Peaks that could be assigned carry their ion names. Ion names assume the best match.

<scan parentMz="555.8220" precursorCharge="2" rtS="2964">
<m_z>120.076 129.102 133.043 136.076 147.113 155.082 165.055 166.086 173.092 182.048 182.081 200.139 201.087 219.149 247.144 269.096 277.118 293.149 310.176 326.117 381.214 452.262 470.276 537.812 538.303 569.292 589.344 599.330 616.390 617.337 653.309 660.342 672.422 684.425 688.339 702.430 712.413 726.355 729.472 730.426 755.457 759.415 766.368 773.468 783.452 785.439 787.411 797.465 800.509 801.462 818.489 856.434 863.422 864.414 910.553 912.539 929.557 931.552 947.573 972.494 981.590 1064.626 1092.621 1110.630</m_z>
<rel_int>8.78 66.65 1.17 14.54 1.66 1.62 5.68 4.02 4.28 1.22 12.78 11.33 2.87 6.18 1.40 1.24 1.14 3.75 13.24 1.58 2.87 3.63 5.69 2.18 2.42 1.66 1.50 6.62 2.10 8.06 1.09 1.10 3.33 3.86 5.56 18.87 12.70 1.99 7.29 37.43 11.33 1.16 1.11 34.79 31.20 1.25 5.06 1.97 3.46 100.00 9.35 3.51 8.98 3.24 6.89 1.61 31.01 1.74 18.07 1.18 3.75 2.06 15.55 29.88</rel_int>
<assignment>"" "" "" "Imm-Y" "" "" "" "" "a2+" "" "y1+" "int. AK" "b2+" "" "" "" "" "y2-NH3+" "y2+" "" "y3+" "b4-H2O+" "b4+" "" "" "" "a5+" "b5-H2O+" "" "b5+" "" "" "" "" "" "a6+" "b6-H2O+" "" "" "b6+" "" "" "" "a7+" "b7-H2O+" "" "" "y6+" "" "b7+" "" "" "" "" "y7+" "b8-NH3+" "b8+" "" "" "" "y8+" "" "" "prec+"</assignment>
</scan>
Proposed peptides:
* EALRFLAKY (confident)
Error: +5.5 ppm
Bond coverage: 8 of 8
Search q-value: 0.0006
Species: Homo sapiens

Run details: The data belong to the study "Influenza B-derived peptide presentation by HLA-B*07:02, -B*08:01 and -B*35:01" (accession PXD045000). The sample material stems from Homo sapiens. Sample details: strain: C1R.B*35:01; material: B-lymphoblastoid cells; genotype: transfected with HLA-B*35:01; treatment: uninfected; extract: HLA class I peptides immunopurified with W6/32 antibody; fraction: pool 3. The analysis was done without digesting the sample with a protease. The instrument was Q Exactive.